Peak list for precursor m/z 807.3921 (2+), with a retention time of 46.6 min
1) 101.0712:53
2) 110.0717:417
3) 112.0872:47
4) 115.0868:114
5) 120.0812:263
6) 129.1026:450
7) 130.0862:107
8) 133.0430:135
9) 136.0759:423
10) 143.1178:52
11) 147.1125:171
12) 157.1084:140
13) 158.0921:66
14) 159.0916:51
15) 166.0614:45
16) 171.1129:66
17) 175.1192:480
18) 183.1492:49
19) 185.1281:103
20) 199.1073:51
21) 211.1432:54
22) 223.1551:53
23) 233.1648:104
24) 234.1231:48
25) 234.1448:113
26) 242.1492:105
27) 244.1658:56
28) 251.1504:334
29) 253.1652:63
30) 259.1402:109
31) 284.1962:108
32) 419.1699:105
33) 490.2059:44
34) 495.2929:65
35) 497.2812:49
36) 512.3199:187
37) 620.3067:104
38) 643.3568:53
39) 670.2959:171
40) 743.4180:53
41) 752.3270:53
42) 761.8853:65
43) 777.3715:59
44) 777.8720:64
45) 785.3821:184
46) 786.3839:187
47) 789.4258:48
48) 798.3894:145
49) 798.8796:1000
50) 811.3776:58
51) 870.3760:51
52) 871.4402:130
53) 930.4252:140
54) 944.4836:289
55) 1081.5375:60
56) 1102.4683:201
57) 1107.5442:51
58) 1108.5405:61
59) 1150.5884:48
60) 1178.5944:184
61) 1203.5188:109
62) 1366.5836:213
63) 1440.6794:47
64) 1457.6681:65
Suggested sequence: RLIEMTAEYAC(cam)TR, 99%
PTMs: carbamidomethylation on C11 | Chemical formula: C67H112N20O22S2 | Share of listed intensity explained: 48% | Backbone bonds with an ion: 8 of 12 | Protein: Complex I assembly factor ACAD9, mitochondrial (ACAD9, Q9H845) | Position in protein: 317-329 | Taxon: Homo sapiens | Neutral mass: 1612.770 Da
Interpreted peaks: y1+ = 175.1192; y5+ = 670.2959; y7+ = 870.3760; y9+ = 1102.4683; y12+ = 1457.6681; b4+ = 512.3199; b5+ = 643.3568; b8+ = 944.4836; b9+ = 1107.5442; b10+ = 1178.5944; y1-H2O+ = 157.1084; y1-NH3+ = 158.0921; y2-NH3+ = 259.1402; y3-NH3+ = 419.1699; y4-NH3+ = 490.2059; b2-NH3+ = 253.1652; b4-NH3+ = 495.2929; a10+ = 1150.5884; prec-H2O++ = 798.3894; prec-NH3++ = 798.8796; Imm-R-NH3 = 112.0872; Imm-C(cam) = 133.0430; Imm-Y = 136.0759; b9+ isotope = 1108.5405

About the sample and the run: Source species: Homo sapiens. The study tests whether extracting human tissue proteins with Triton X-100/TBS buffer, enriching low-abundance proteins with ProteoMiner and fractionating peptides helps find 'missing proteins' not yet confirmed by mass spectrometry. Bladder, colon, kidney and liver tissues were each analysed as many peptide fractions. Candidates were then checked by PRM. Enzymatic digestion was performed using trypsin. Spectra were acquired by HCD fragmentation.